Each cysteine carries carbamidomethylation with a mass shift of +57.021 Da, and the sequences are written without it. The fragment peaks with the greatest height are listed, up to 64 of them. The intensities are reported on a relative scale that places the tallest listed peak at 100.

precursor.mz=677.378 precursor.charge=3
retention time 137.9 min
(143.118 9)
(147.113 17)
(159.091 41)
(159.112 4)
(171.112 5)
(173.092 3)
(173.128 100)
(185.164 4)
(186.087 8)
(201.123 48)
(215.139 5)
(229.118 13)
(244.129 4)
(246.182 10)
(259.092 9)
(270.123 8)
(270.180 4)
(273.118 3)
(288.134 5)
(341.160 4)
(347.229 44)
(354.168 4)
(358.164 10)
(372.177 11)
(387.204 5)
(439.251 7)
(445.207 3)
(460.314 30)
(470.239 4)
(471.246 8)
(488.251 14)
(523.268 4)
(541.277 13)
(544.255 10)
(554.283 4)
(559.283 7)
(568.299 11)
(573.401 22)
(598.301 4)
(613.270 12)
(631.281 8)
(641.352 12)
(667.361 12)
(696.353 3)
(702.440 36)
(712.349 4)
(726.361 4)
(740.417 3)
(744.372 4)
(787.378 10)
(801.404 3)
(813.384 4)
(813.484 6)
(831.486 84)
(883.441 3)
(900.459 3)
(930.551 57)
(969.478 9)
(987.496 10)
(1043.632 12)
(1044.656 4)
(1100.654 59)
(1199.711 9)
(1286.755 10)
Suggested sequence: TVWTAGQSVGLVEEILTVK (prob. 99%)
Mods: none; Calculated mass: 2029.1096 Da; Explained intensity: 85%; Bond coverage: 16 of 18; From protein: 2-nitropropane dioxygenase (B9G79_08345, A0A1Z3N7X3); Position in protein: 291-309; Order taken from the database: T1-V2, G6-Q7
Marked peaks: 147.113 y1 | 246.182 y2 | 347.229 y3 | 460.314 y4 | 573.401 y5 | 702.440 y6 | 831.486 y7 | 930.551 y8 | 1043.632 y9 | 1100.654 y10 | 1199.711 y11 | 1286.755 y12 | 201.123 b2 | 387.204 b3 | 488.251 b4 | 559.283 b5 | 744.372 b7 | 987.496 b10 | 813.484 y7-H2O | 470.239 b4-H2O | 541.277 b5-H2O | 598.301 b6-H2O | 726.361 b7-H2O | 813.384 b8-H2O | 969.478 b10-H2O | 173.128 a2 | 143.118 internal GL-CO | 171.112 internal GL | 173.092 internal TA | 186.087 internal GQ | 215.139 internal LT | 229.118 internal VE | 244.129 internal SVG | 259.092 internal EE | 270.123 internal WT-H2O | 270.180 internal VGL | 273.118 internal GQS | 288.134 internal WT | 354.168 internal EEI-H2O | 372.177 internal EEI | 471.246 internal LVEE | 159.091 imm W

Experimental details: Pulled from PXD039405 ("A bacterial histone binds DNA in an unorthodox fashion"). Sample details: organism: Bdellovibrio bacteriovorus; material: cells; extract: whole cell extract; method: Q Exactive, HCD, 120 min gradient. Proteins were cut into peptides with trypsin. Fragmentation by HCD.